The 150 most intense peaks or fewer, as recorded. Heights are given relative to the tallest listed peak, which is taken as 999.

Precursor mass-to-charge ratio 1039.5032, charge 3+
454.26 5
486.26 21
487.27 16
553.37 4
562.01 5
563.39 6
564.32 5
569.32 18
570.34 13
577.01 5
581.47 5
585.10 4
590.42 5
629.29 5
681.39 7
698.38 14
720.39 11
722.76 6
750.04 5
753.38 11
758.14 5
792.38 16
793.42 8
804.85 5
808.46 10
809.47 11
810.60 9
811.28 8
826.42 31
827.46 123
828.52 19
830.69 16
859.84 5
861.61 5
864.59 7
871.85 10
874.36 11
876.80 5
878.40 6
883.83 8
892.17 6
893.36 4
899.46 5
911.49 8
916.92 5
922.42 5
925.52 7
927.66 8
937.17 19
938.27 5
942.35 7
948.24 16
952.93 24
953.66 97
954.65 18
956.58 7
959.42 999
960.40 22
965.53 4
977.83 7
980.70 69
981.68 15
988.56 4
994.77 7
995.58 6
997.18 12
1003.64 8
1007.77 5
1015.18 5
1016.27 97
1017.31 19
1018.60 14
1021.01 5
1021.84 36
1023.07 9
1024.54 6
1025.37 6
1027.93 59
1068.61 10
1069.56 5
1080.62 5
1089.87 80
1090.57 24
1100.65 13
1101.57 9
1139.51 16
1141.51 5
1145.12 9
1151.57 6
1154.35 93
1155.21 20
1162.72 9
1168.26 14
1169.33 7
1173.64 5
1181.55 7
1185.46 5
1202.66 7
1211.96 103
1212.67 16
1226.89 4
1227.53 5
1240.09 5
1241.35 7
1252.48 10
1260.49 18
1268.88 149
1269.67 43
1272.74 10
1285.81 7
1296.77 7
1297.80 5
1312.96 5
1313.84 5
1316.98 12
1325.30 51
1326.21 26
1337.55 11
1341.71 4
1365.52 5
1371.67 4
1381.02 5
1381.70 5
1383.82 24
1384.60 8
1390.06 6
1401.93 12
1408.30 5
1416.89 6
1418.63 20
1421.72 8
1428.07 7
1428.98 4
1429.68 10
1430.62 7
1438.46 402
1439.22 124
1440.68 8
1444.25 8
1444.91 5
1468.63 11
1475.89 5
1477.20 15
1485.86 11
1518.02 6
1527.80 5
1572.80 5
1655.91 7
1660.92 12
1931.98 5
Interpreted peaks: 953.66 (y_8) | 954.65 (y_8 13C) | 959.42 (y_25^3+) | 980.70 (y_17^2+) | 1016.27 (y_18^2+) | 1089.87 (y_19^2+) | 1154.35 (y_20^2+) | 1211.96 (y_21^2+) | 1268.88 (y_22^2+) | 1325.30 (y_23^2+) | 1383.82 (b_24-H2O^2+) | 1438.46 (y_25^2+)
Call: QLPELNDEFASNVSEFETLAEYKESVK
Reliability: very high
Molecular formula: C138H210N32O50
Calculated mass: 3115.4874 Da
Precursor mass error: +0.1 ppm
Bond coverage: 9 of 26
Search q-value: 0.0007
Protein's organism: Butyrivibrio fibrisolvens
Measured neutral mass: 3115.488 Da

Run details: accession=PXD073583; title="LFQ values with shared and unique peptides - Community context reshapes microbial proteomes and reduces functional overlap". Recorded for this sample: medium: YCFA medium. Proteins were cut into peptides with trypsin. Fragmentation was done with CID. Expect fragment mass errors of up to 0.5 m/z.